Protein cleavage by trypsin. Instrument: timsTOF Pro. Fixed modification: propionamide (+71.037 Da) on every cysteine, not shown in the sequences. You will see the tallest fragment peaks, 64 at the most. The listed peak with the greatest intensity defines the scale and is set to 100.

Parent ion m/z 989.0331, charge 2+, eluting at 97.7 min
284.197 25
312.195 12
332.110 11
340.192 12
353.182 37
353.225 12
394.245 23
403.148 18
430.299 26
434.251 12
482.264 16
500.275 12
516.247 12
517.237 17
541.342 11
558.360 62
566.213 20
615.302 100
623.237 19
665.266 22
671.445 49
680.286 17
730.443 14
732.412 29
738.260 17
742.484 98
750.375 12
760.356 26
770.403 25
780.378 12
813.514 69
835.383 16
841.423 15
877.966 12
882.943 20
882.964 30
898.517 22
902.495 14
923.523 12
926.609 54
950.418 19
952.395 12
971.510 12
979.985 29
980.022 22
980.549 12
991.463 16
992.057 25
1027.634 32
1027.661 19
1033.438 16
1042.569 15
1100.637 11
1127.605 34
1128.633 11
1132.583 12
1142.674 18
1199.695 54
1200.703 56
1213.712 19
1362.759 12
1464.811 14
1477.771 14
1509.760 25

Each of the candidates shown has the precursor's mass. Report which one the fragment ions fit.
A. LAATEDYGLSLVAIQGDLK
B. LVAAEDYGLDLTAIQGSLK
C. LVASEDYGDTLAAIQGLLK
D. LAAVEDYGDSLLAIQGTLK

Selected: C, LVASEDYGDTLAAIQGLLK. Matched ions (b and y): 1 for A, 2 for B, 17 for C and 1 for D.

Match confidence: 0.99
Fragment ions: 284.197: b3, 332.110: int(SED), 353.225: b4-18, 403.148: int(ASED), 430.299: y4, 482.264: b5-18, 500.275: b5, 541.342: y5-17, 558.360: y5, 615.302: b6, 671.445: y6, 742.484: y7, 760.356: b7-18, 813.514: y8, 835.383: b8, 882.964: y17(2+), 926.609: y9, 950.418: b9, 980.022: p-18(2+), 1027.661: y10, 1033.438: b10-18, 1142.674: y11, 1199.695: y12, 1200.703: y12+i, 1362.759: y13, 1477.771: y14